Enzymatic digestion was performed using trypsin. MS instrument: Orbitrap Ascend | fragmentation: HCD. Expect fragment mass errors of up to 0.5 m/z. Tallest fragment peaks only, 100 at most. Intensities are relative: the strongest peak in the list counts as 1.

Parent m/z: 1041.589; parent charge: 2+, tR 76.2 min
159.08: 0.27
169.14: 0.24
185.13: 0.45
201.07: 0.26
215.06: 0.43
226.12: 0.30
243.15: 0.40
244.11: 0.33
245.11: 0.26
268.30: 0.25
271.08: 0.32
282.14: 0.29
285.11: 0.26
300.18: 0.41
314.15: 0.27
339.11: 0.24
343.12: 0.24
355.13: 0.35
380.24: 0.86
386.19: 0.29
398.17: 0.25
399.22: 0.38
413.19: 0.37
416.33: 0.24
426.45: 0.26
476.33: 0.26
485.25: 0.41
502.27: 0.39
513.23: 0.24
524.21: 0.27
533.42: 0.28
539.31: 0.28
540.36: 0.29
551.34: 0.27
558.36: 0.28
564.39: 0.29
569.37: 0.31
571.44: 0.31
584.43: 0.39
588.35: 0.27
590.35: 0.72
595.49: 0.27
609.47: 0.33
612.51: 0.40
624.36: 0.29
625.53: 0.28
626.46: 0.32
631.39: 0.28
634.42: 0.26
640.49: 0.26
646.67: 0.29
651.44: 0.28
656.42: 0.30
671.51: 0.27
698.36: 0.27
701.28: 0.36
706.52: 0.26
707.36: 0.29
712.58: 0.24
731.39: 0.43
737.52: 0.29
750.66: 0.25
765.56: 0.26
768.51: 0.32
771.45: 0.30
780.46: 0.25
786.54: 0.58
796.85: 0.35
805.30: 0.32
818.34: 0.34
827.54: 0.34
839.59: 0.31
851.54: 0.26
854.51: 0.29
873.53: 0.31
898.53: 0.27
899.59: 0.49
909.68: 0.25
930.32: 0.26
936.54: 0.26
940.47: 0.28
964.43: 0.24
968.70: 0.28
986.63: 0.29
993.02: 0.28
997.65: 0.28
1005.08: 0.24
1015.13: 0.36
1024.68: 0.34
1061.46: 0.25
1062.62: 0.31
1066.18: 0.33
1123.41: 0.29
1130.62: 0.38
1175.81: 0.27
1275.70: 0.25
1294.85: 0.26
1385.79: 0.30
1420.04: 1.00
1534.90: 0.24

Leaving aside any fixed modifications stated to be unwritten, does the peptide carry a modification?
Yes. Reportable: a heavy SILAC label on K18.

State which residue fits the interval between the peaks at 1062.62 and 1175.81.
The gap is 113.19, which matches leucine or isoleucine (L/I), residue mass 113.08.

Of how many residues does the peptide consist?
The peptide has 18 residues.

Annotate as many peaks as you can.
1420.04 y12, 380.24 y3, 590.35 y5, 786.54 y7, 899.59 y8, 300.18 b3, 768.51 y7-H2O, 1062.62 y9, 282.14 b3-H2O, 588.35 y10^2, 671.51 y6-H2O, 1175.81 y10, 159.08 a2, 476.33 y4-NH3, 1534.90 y13, 169.14 b2-H2O

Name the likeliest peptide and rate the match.
VSITFDPFLYLPVPLPQK[Label:13C(6)15N(2)]
Chance of being right: 99%

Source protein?
Ubiquitin carboxyl-terminal hydrolase 19 (USP19, O94966), residues 662 to 679.

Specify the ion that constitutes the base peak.
m/z: 1420.04 | Ion: y12 | Description: the last 12 residues (PFLYLPVPLPQK), charge 1+